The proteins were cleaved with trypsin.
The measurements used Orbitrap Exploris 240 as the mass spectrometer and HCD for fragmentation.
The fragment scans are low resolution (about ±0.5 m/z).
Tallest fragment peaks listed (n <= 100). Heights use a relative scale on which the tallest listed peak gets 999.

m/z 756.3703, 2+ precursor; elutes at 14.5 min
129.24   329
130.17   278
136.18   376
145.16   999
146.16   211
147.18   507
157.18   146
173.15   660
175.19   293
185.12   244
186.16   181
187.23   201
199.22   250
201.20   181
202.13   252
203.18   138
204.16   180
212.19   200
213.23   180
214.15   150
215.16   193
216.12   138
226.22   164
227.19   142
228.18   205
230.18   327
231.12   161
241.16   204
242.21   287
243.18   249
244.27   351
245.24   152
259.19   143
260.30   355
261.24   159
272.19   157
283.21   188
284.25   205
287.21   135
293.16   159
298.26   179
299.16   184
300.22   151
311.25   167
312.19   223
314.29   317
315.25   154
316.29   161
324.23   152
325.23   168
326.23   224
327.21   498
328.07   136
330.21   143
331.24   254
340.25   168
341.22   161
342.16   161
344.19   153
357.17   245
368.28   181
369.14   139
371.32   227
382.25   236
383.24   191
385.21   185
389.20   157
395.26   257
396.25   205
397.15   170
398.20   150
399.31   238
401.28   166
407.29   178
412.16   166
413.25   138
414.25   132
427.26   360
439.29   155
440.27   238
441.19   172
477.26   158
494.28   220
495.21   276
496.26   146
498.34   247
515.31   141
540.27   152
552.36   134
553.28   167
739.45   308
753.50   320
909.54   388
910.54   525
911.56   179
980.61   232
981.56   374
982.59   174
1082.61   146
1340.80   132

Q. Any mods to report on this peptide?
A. Modifications to report: none.

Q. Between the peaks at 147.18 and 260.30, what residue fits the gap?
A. Difference 113.12, in line with leucine or isoleucine (L/I) (residue mass 113.08).

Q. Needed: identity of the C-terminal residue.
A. Lysine (K)

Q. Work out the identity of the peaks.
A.
147.18  y1+
260.30  y2+
389.20  y3+
552.36  y4+
753.50  y6+
909.54  y8+
980.61  y9+
173.15  b2+
230.18  b3+
287.21  b4+
344.19  b5+
129.24  y1-H2O+
242.21  y2-H2O+
371.32  y3-H2O+
212.19  b3-H2O+
326.23  b5-H2O+
145.16  a2+
202.13  a3+
259.19  a4+
316.29  a5+
136.18  Imm-Y

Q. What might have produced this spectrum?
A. TAGGGSTAGVSNYEIK
Confidence: high